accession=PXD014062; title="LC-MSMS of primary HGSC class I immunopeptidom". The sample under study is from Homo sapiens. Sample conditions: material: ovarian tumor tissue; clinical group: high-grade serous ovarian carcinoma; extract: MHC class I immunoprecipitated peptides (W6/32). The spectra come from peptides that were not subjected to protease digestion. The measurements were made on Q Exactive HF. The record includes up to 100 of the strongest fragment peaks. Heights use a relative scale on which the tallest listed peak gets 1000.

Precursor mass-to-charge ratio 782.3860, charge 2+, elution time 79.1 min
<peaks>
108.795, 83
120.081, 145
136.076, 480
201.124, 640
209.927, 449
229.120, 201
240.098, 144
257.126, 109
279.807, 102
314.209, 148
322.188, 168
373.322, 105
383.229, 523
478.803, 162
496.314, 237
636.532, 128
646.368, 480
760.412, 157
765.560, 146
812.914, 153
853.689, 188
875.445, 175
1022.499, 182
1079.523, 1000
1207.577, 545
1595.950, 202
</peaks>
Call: DIQQGFDNPQVRF
P(correct): 0.90
Other contenders: none in contention
Mods: none
Formula: C69H102N20O22
Monoisotopic mass: 1562.7478 Da
Error: +6.2 ppm
Matched intensity: 54%
Backbone bonds with an ion: 8 of 12
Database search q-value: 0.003
From protein: Sterol-4-alpha-carboxylate 3-dehydrogenase, decarboxylating (NSDHL, Q15738)
Organism: Homo sapiens
Interpreted peaks: {"imm. F": 120.081, "a2": 201.124, "b2": 229.120, "internal QQ": 257.126, "y2": 322.188, "y5": 646.368, "y6": 760.412, "y7": 875.445, "y8": 1022.499, "y9": 1079.523, "y10": 1207.577}